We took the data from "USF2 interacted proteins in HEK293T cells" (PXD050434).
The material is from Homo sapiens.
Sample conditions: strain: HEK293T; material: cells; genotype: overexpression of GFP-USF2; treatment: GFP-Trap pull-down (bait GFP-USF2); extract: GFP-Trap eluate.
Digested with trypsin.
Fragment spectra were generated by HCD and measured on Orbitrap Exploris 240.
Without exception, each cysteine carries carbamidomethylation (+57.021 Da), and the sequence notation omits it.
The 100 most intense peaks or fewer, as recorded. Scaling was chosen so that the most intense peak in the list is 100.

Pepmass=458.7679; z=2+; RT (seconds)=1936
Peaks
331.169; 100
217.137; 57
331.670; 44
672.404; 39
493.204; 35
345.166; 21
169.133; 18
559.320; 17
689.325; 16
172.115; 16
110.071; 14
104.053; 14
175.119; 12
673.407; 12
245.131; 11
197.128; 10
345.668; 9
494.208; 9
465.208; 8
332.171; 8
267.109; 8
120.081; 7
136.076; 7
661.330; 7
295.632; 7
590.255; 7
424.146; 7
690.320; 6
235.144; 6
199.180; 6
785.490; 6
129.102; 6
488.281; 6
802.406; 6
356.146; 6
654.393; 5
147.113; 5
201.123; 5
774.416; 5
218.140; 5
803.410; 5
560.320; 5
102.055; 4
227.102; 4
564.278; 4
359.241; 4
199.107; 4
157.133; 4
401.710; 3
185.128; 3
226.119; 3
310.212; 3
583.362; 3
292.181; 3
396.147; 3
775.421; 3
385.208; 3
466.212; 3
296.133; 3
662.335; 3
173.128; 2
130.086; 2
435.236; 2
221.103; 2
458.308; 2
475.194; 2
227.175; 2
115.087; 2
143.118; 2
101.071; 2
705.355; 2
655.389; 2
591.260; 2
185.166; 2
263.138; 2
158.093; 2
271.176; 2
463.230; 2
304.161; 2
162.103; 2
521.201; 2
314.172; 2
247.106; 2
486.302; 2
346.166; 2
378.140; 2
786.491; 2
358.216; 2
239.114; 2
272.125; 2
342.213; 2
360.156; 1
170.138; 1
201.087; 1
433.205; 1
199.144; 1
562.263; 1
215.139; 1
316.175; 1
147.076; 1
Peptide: MILAEAIR - 99%
Formula: C40H73N11O11S
Mass error: +0.1 ppm
Matched intensity: 29%
Cleavages seen: 6 of 7
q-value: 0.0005
Specificity: one end was not made by the enzyme
Order not shown by the fragments: A6-I7
Ions assigned: 175.119 y1, 359.241 y3, 488.281 y4, 559.320 y5, 672.404 y6, 785.490 y7, 245.131 b2, 358.216 b3, 158.093 y1-17, 271.176 y2-17, 342.213 y3-17, 654.393 y6-18, 217.137 a2, 272.125 internal AEA, 314.172 internal LAE, 385.208 internal LAEA, 102.055 immonium E, 104.053 immonium M, 218.140 a2 isotope, 560.320 y5 isotope, 673.407 y6 isotope, 786.491 y7 isotope